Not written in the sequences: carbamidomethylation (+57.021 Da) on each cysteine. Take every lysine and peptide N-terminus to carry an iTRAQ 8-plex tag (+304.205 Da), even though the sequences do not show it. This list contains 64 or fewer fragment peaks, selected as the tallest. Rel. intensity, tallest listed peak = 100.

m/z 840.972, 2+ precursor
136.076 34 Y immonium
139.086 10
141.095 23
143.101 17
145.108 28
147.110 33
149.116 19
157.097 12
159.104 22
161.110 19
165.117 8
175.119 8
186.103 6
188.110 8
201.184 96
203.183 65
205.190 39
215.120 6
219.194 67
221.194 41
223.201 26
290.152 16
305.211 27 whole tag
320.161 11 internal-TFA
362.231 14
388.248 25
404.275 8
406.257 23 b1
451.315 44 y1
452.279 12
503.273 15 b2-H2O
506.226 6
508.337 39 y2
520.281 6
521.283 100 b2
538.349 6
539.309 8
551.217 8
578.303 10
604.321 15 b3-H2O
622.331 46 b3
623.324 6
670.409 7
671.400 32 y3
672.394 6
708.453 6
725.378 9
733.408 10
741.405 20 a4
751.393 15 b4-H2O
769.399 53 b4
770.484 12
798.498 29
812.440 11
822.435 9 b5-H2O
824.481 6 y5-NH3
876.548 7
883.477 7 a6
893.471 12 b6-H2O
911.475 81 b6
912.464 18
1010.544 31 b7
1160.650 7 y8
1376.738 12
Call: TDTFAAVYGK [high, 99%]
Modified residues: only the fixed ones
Calculated monoisotopic mass: 1679.9344 Da
Matched intensity: 44%
Bonds covered: 8 of 9

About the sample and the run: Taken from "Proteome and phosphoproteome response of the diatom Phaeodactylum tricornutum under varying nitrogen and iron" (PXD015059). Species of origin: Phaeodactylum tricornutum. The sample: material: cells. Enzyme used for proteolysis: trypsin. The measurements were made on LTQ Orbitrap Velos.